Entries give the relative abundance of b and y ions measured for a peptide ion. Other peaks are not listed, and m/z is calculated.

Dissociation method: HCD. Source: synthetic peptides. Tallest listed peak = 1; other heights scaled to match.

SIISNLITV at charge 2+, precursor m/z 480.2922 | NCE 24
mz:118.0863 ab:0.30 y1, mz:201.1234 ab:0.43 b2, mz:219.1339 ab:1.00 y2, mz:515.2824 ab:0.12 b5
mz:628.3665 ab:0.42 b6, mz:741.4505 ab:0.30 b7

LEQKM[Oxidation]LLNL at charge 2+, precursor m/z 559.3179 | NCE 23
mz:132.1019 ab:0.06 y1, mz:243.1339 ab:0.46 b2, mz:246.1448 ab:0.80 y2, mz:359.2289 ab:0.11 y3
mz:371.1925 ab:0.10 b3, mz:380.2071 ab:0.08 b6(2+), mz:436.7491 ab:0.15 b7(2+), mz:438.2546 ab:0.16 y7(2+)
mz:472.3130 ab:0.02 y4, mz:493.7706 ab:0.82 b8(2+), mz:499.2875 ab:0.03 b4, mz:502.7759 ab:0.13 y8(2+)
mz:619.3484 ab:0.02 y5, mz:646.3229 ab:0.05 b5, mz:747.4433 ab:0.18 y6, mz:759.4069 ab:0.34 b6
mz:872.4910 ab:1.00 b7, mz:875.5019 ab:0.48 y7, mz:986.5339 ab:0.14 b8, mz:1004.5445 ab:0.10 y8

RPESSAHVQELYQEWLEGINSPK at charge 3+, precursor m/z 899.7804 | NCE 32
mz:147.1128 ab:0.04 y1, mz:244.1656 ab:0.18 y2, mz:331.1976 ab:0.08 y3, mz:383.1855 ab:0.47 b7(2+)
mz:432.7198 ab:0.23 b8(2+), mz:445.2405 ab:0.10 y4, mz:496.7491 ab:0.42 b9(2+), mz:561.2703 ab:1.00 b10(2+)
mz:615.3461 ab:0.22 y6, mz:617.8124 ab:0.56 b11(2+), mz:628.3049 ab:0.22 b6, mz:699.3441 ab:0.18 b12(2+)
mz:744.3887 ab:0.20 y7, mz:763.3734 ab:0.13 b13(2+), mz:765.3638 ab:0.27 b7, mz:827.8947 ab:0.24 b14(2+)
mz:857.4727 ab:0.18 y8, mz:864.4323 ab:0.19 b8, mz:920.9343 ab:0.07 b15(2+), mz:977.4763 ab:0.04 b16(2+)
mz:992.4908 ab:0.05 b9, mz:1043.5520 ab:0.22 y9, mz:1121.5334 ab:0.09 b10, mz:1172.5946 ab:0.16 y10
mz:1234.6174 ab:0.06 b11, mz:1300.6532 ab:0.14 y11, mz:1397.6808 ab:0.05 b12, mz:1463.7166 ab:0.13 y12
mz:1576.8005 ab:0.05 y13

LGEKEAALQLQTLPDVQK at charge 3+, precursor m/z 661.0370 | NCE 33
mz:147.1128 ab:0.18 y1, mz:171.1128 ab:0.07 b2, mz:275.1714 ab:0.15 y2, mz:293.6634 ab:0.05 y5(2+)
mz:300.1554 ab:0.03 b3, mz:350.1872 ab:0.05 b7(2+), mz:374.2398 ab:0.16 y3, mz:406.7292 ab:0.11 b8(2+)
mz:428.2504 ab:0.04 b4, mz:464.7585 ab:0.03 y8(2+), mz:470.7585 ab:0.16 b9(2+), mz:489.2667 ab:0.07 y4
mz:527.3006 ab:0.04 b10(2+), mz:557.2930 ab:0.08 b5, mz:586.3195 ab:1.00 y5, mz:591.3299 ab:0.02 b11(2+)
mz:628.3301 ab:0.11 b6, mz:641.8537 ab:0.03 b12(2+), mz:699.3672 ab:0.63 b7, mz:800.4512 ab:0.45 y7
mz:812.4512 ab:0.43 b8, mz:928.5098 ab:0.15 y8, mz:940.5098 ab:0.31 b9, mz:1041.5939 ab:0.14 y9
mz:1053.5939 ab:0.09 b10

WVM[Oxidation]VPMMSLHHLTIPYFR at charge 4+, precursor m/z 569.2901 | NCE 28
mz:175.1190 ab:0.04 y1, mz:286.1550 ab:0.08 b2, mz:291.6554 ab:0.47 y4(2+), mz:322.1874 ab:0.06 y2
mz:348.1974 ab:0.02 y5(2+), mz:433.1904 ab:0.18 b3, mz:485.2507 ab:0.12 y3, mz:493.5750 ab:0.01 b12(3+)
mz:505.6028 ab:0.01 y12(3+), mz:523.7927 ab:0.03 y8(2+), mz:527.2576 ab:0.05 b13(3+), mz:532.2588 ab:0.19 b4
mz:581.6339 ab:0.08 y14(3+), mz:582.3035 ab:1.00 y4, mz:592.3222 ab:0.08 y9(2+), mz:614.6566 ab:0.01 y15(3+)
mz:629.3116 ab:0.07 b5, mz:648.8642 ab:0.03 y10(2+), mz:683.3169 ab:0.03 b11(2+), mz:692.3802 ab:0.19 y11(2+)
mz:695.3875 ab:0.06 y5, mz:739.8589 ab:0.04 b12(2+), mz:757.9005 ab:0.24 y12(2+), mz:760.3521 ab:0.07 b6
mz:790.3828 ab:0.09 b13(2+), mz:796.4352 ab:0.09 y6, mz:823.4207 ab:0.07 y13(2+), mz:846.9248 ab:0.02 b14(2+)
mz:871.9471 ab:0.25 y14(2+), mz:909.5193 ab:0.06 y7, mz:921.4813 ab:0.02 y15(2+), mz:1046.5781 ab:0.06 y8

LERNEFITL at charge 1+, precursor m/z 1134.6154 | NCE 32
mz:399.2350 ab:0.17 b3, mz:513.2780 ab:0.05 b4, mz:642.3206 ab:0.23 b5, mz:892.4887 ab:0.30 y7
mz:902.4730 ab:0.08 b7, mz:1003.5208 ab:0.11 b8, mz:1021.5313 ab:1.00 y8

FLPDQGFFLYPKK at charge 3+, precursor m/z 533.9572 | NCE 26
mz:147.1128 ab:0.03 y1, mz:261.1598 ab:0.17 b2, mz:372.2605 ab:0.14 y3, mz:535.3239 ab:0.09 y4
mz:564.3160 ab:0.03 y9(2+), mz:621.8295 ab:0.03 y10(2+), mz:648.4079 ab:0.03 y5, mz:670.3559 ab:1.00 y11(2+)
mz:795.4763 ab:0.05 y6, mz:805.3879 ab:0.04 b7, mz:999.5662 ab:0.05 y8, mz:1127.6248 ab:0.04 y9

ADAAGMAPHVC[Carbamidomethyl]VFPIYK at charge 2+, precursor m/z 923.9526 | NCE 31
mz:147.1128 ab:0.23 y1, mz:187.0713 ab:0.08 b2, mz:258.1085 ab:0.34 b3, mz:310.1761 ab:0.80 y2
mz:329.1456 ab:0.08 b4, mz:386.1670 ab:0.17 b5, mz:423.2602 ab:0.05 y3, mz:517.2075 ab:0.28 b6
mz:520.3130 ab:0.73 y4, mz:581.8075 ab:0.16 y9(2+), mz:588.2446 ab:0.16 b7, mz:590.7655 ab:0.02 b12(2+)
mz:630.3339 ab:0.43 y10(2+), mz:665.8525 ab:0.16 y11(2+), mz:667.3813 ab:0.20 y5, mz:685.2974 ab:0.02 b8
mz:712.8261 ab:0.07 b14(2+), mz:731.3727 ab:0.07 y12(2+), mz:759.8834 ab:0.15 y13(2+), mz:766.4498 ab:0.05 y6
mz:769.3682 ab:0.02 b15(2+), mz:795.4020 ab:0.14 y14(2+), mz:822.3563 ab:0.13 b9, mz:830.9205 ab:0.20 y15(2+)
mz:888.4340 ab:0.05 y16(2+), mz:921.4247 ab:0.21 b10, mz:926.4804 ab:0.30 y7, mz:1025.5488 ab:0.16 y8
mz:1081.4553 ab:0.13 b11, mz:1162.6078 ab:0.13 y9, mz:1180.5238 ab:0.19 b12, mz:1259.6605 ab:1.00 y10
mz:1327.5922 ab:0.46 b13, mz:1330.6976 ab:0.23 y11, mz:1461.7382 ab:0.05 y12, mz:1518.7596 ab:0.10 y13
mz:1537.7290 ab:0.13 b15, mz:1700.7924 ab:0.02 b16